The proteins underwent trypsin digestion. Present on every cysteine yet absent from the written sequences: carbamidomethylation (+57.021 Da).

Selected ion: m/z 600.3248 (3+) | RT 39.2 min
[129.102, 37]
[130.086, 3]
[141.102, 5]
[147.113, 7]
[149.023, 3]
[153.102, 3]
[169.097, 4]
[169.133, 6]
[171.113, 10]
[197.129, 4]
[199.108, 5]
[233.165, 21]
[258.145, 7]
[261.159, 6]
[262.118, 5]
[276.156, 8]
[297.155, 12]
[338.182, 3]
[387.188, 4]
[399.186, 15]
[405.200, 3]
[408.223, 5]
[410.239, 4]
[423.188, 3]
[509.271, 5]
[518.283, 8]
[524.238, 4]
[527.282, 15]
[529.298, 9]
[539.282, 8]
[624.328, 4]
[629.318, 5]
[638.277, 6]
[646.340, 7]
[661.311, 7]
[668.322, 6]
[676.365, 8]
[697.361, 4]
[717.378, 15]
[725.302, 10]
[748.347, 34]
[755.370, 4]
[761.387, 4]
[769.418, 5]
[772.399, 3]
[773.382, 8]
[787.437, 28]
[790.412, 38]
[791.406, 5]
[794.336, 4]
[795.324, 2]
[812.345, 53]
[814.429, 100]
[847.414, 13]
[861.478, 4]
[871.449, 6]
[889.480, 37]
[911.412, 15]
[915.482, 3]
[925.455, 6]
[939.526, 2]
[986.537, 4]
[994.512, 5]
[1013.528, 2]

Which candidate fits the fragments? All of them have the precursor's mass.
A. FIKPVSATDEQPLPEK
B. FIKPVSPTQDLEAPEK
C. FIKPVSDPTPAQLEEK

The answer is C. Matches (b and y ions) = 3 for A, 3 for B and 10 for C.

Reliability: very strong
Annotated peaks:
- 814.429: y7
- 129.102: y1-H2O
- 787.437: b7
- 233.165: a2
- 399.186: int(PVSD)
- 717.378: y6
- 297.155: int(PAQ)
- 539.282: int(PAQLE)
- 518.283: y4
- 276.156: y2
- 646.340: y5
- 258.145: y2-H2O
- 147.113: y1
- 668.322: int(PAQLEE)
- 261.159: b2
- 994.512: y9-H2O
- 629.318: y5-NH3
- 769.418: b7-H2O
- 761.387: y14-NH3++
- 387.188: y3-H2O
- 410.239: int(PAQL)
- 405.200: y3
- 130.086: y1-NH3
- 915.482: y8
Another precursor seems to contribute: KTGLEFNVVSSNTM[Oxidation]EK [z=3] - y3 423.188, y4 524.238, b5 529.298, b6 676.365, b7 790.412, y7 812.345, b8 889.480, y8 911.412